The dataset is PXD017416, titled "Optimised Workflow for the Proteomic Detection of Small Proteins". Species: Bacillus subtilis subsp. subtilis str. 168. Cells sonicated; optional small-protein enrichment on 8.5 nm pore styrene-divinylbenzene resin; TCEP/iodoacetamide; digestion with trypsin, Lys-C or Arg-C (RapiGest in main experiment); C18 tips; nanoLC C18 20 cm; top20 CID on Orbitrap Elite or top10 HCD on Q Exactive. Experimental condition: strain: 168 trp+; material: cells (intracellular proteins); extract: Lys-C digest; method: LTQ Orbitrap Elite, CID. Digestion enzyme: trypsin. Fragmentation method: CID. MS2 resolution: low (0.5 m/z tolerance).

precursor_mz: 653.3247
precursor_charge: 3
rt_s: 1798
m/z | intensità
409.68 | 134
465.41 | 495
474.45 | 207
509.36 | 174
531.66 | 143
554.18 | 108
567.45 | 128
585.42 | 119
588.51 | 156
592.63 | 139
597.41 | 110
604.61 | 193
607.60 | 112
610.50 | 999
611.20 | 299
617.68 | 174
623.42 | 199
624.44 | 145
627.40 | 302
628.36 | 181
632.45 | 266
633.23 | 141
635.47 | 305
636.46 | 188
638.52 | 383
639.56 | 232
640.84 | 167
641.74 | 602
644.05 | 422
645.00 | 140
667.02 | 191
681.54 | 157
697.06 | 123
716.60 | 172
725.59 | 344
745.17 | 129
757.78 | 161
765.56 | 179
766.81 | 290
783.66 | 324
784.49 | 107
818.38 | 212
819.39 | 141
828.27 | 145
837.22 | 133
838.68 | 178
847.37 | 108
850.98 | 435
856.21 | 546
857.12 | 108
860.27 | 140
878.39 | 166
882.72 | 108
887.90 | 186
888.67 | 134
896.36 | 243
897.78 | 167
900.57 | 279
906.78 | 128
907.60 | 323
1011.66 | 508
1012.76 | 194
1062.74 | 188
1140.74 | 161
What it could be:
1. EVRLSPTIDEH[+57.0215]DFNTK [weak, 60%]
2. EVRLSPTIDEHD[+57.0215]FNTK [very weak, 30%]
The peaks do not settle the modification site.
Protein match: Translation initiation factor IF-3 (infC, P55872); Residues: 88-103; Neutral mass: 1956.952 Da
Annotation (top candidate): 474.45: y7++, 509.36: y4, 567.45: b5-H2O, 585.42: b5, 588.51: y9++, 610.50: y15+++, 725.59: b12++, 765.56: b7-H2O, 783.66: b7, 784.49: b7 M+1, 818.38: y6, 819.39: y6 M+1, 856.21: b14++, 1011.66: b9, 1012.76: b9 M+1, 1140.74: b10